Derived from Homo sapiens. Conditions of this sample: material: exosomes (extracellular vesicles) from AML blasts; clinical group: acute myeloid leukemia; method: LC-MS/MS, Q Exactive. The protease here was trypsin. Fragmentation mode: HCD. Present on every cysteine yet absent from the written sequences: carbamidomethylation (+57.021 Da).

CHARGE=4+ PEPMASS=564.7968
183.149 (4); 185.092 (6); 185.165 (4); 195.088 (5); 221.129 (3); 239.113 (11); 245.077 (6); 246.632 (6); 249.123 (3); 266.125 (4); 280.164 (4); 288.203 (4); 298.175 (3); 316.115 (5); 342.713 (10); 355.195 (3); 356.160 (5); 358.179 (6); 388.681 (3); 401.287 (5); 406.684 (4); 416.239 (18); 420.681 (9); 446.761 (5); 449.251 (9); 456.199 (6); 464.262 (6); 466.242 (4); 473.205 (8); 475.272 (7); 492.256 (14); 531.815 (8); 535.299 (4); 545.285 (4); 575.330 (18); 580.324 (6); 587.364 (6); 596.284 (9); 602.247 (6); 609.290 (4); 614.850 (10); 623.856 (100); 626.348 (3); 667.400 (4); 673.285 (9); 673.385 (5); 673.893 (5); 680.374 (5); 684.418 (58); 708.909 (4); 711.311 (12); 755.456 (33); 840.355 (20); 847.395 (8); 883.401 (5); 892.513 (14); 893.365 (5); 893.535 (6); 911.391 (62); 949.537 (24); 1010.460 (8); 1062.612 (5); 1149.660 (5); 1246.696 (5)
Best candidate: THPLM(ox)DEAVPSLGHAPWILR (0.99)
PTMs: oxidation on M5
Cleavages seen: 16 of 19
From protein: Semaphorin-6B (SEMA6B, Q9H3T3)
Taxon: Homo sapiens
Order taken from the database: T1-H2, P3-L4, L19-R20
Fragment assignments:
y2+ 288.203
y3+ 401.287
y4+ 587.364
y5+ 684.418
y5++ 342.713
y6+ 755.456
y7+ 892.513
y7++ 446.761
y7+++ 298.175
y8+ 949.537
y8++ 475.272
y9+ 1062.612
y9++ 531.815
y10+ 1149.660
y10++ 575.330
y11+ 1246.696
y11++ 623.856
y11+++ 416.239
y12++ 673.385
y13++ 708.909
b2+ 239.113
b4+ 449.251
b5+ 596.284
b6+ 711.311
b6++ 356.160
b7+ 840.355
b7++ 420.681
b8+ 911.391
b8++ 456.199
b9+ 1010.460
y11-H2O++ 614.850
b8-CH4SO+ 847.395
a8+ 883.401
internal PS 185.092
internal GH 195.088
internal DE 245.077
internal GHA 266.125
internal DEA 316.115
internal AVPS 355.195
internal PLM(ox) 358.179
internal PLM(ox)D 473.205
internal PSLGH 492.256
internal PLM(ox)DE 602.247
internal PLM(ox)DEA 673.285
y12++ isotope 673.893